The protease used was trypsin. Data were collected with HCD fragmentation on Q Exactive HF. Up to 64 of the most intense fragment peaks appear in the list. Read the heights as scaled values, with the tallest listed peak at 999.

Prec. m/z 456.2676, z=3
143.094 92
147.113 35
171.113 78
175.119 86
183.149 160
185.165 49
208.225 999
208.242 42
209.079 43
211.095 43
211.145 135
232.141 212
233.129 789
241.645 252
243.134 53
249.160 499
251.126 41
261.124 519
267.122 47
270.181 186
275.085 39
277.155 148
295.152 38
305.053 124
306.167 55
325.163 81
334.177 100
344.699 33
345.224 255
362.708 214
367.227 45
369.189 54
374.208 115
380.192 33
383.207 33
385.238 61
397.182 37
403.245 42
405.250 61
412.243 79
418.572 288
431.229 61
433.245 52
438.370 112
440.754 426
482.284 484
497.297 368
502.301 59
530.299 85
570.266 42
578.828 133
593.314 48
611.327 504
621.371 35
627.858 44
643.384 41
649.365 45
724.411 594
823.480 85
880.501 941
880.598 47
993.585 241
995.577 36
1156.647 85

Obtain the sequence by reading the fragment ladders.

Neutral mass 1365.781 Da (precursor m/z 456.2676, 3+).

We read the y series from the C-terminus, starting from water plus a proton (19.018):
y1 175.119: +156.101 = R
y2 232.141: +57.022 = G
y3 345.224: +113.083 = L/I
y4 482.284: +137.060 = H
y5 611.327: +129.043 = E
y6 724.411: +113.084 = L/I
y7 823.480: +99.069 = V
y8 880.501: +57.021 = G
y9 993.585: +113.084 = L/I
y10 1156.647: +163.062 = Y
Between the last y ion and the whole peptide (MH+): 210.14 = perhaps L/I + P (order unknown)

Reading the b ions from the N-terminus, with a proton (1.007) as the start:
b2 211.145: +210.138 = perhaps L/I + P (order unknown)
b3 374.208: +163.063 = Y
b ion 643.384: +269.176 = perhaps L/I + R (order unknown)

Result: [gap 210.138]YLGVLEHLGR, incomplete where a mass is shown. Read L as L or I.

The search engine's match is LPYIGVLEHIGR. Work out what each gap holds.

210.138 Da is LP, whose residues add up to 210.137.
Peptide mass: 1365.777 Da (calculated).

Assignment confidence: 0.99
Fragment ions: [(171.113, "internal-IG"), (175.119, "y1"), (183.149, "a2"), (211.145, "b2"), (232.141, "y2"), (233.129, "internal-PY-CO"), (241.645, "y4++"), (243.134, "internal-LE"), (249.160, "internal-YI-CO"), (261.124, "internal-PY"), (270.181, "internal-IGV"), (277.155, "internal-YI"), (306.167, "y5++"), (334.177, "internal-YIG"), (345.224, "y3"), (362.708, "y6++"), (374.208, "b3"), (380.192, "internal-LEH"), (412.243, "y7++"), (418.572, "y11+++"), (431.229, "internal-PYIG"), (433.245, "internal-YIGV"), (440.754, "y8++"), (482.284, "y4"), (497.297, "y9++"), (530.299, "internal-PYIGV"), (578.828, "y10++"), (593.314, "y5-H2O"), (611.327, "y5"), (643.384, "b6"), (724.411, "y6"), (823.480, "y7"), (880.501, "y8"), (993.585, "y9"), (1156.647, "y10")]